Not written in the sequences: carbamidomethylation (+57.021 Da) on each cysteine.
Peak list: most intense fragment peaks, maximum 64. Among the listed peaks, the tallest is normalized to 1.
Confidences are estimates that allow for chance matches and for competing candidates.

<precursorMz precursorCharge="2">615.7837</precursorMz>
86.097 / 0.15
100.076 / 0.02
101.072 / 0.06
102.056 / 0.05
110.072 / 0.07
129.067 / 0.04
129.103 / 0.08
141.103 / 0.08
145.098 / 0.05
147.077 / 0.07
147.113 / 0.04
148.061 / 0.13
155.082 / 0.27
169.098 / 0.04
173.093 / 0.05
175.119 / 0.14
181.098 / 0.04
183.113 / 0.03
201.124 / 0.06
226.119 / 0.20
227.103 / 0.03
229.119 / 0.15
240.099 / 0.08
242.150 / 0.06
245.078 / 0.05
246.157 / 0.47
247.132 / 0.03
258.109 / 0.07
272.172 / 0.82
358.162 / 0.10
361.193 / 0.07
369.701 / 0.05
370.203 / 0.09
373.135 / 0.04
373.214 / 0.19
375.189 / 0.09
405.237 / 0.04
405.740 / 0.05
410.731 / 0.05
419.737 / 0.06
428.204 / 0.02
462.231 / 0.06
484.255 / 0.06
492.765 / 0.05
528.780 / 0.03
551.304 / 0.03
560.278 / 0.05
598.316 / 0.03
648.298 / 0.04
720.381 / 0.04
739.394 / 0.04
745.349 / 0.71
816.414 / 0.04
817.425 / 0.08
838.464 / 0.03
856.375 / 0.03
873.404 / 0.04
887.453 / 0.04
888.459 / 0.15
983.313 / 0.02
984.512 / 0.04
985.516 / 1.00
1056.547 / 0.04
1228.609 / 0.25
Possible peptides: {"LDEQPGETN(+0.98)AR": 0.99}
PTMs: deamidation on N9 | Backbone bonds with an ion: 7 of 10 | Precursor neutral mass: 1229.553 Da | Order not fixed by the main ion series: L1-D2, G6-E7, T8-N9
Annotation:
  175.119 y1
  246.157 y2
  462.231 y4
  648.298 y6
  745.349 y7
  873.404 y8
  229.119 b2
  358.162 b3
  856.375 y8-NH3
  428.204 y8-H2O^2
  201.124 a2
  373.135 DEQ internal
  86.097 immonium L/I
  101.072 immonium Q
  102.056 immonium E

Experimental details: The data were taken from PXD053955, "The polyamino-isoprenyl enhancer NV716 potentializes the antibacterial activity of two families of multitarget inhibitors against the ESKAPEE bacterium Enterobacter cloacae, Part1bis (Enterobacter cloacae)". Biological source: Enterobacter cloacae. Sample conditions: strain: ATCC 23355; material: cell lysate; extract: streptavidin enrichment of click-labelled proteins. Protein digestion was performed with trypsin. The mass spectrometer used for acquisition was Q Exactive Plus. Fragment m/z values are singly charged equivalents where a charge could be assigned, and as recorded otherwise.